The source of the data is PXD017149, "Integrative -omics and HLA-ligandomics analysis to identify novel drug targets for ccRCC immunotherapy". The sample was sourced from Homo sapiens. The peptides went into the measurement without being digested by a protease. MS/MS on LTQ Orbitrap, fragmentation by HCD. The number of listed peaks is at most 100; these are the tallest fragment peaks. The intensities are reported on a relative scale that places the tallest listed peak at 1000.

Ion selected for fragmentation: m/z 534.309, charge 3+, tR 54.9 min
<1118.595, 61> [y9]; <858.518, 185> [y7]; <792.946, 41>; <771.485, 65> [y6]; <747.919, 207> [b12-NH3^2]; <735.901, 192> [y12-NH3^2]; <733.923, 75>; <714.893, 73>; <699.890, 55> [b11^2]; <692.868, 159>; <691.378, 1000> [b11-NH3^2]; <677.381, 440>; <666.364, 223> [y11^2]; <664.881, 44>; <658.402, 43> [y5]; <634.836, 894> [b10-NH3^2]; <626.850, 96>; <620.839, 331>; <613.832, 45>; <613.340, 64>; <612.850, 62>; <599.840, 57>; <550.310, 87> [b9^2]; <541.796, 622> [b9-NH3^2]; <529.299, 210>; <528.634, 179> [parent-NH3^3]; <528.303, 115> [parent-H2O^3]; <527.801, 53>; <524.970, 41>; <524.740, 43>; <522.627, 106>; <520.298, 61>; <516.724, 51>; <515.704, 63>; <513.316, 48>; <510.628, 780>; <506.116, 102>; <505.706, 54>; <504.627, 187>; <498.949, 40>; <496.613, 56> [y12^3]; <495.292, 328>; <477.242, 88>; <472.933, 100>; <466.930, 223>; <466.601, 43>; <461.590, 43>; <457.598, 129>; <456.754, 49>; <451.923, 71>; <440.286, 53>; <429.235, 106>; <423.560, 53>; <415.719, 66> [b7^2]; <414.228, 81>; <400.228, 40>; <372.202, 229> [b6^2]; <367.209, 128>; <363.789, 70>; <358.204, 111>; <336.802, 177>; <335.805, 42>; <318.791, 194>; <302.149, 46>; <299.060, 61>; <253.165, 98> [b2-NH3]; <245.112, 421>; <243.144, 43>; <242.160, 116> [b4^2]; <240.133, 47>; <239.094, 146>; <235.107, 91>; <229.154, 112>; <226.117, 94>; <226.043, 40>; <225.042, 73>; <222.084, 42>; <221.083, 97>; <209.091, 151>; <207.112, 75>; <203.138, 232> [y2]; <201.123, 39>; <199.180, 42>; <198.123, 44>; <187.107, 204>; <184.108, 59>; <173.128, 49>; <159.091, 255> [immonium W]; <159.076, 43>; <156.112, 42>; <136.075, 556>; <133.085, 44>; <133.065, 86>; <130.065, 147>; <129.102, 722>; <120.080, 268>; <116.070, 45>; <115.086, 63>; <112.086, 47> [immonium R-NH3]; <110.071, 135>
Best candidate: IRGRMESIRWLLA, probability 0.99
Formula: C71H121N23O17S; Monoisotopic mass: 1599.9032 Da; Intensity explained: 34%; Taxon: Homo sapiens; Measured neutral mass: 1599.905 Da; Stretches of unproven order: G3-R4, M5-E6, W10-L11, L12-A13